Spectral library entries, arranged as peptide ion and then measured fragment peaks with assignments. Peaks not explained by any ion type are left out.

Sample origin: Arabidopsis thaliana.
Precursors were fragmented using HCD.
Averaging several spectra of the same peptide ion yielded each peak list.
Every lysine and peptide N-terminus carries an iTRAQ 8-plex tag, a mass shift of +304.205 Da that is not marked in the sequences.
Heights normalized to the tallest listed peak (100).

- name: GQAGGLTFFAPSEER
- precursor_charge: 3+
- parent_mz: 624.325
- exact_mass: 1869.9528
Peak m/z	Abund	Ion
175.118	100	y1
304.161	39	y2
362.234	27	b1
490.291	49	b2
617.290	61	y5
675.369	69	b5
688.328	44	y6
835.392	39	y7
871.489	26	b7-18
Certainty: 99%